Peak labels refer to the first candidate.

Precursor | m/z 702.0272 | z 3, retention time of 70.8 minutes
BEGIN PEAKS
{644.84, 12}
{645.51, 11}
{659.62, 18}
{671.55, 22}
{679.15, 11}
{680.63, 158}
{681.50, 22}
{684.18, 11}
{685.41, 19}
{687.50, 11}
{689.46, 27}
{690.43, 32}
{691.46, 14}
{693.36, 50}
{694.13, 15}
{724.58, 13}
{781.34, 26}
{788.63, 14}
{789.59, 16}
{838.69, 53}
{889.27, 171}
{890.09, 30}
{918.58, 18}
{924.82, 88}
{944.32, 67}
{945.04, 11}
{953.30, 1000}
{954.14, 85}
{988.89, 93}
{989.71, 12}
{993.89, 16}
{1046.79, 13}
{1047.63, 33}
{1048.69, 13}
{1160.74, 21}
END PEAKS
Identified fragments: 838.69 is y14(2+), 889.27 is y15(2+), 924.82 is y16(2+), 953.30 is y17(2+), 988.89 is y18(2+)
Rank 1: (+57.02)-AAGATDIYAVELSPERQQK 35%
Measured neutral mass: 2103.060 Da

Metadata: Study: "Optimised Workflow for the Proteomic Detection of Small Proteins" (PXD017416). Sample origin: Bacillus subtilis subsp. subtilis str. 168. Sample details: strain: 168 trp+; material: cells; extract: Lys-C digest; method: LTQ Orbitrap Elite, CID. The peptide ions were fragmented by CID. Low-resolution MS/MS; allow 0.5 m/z on fragment masses.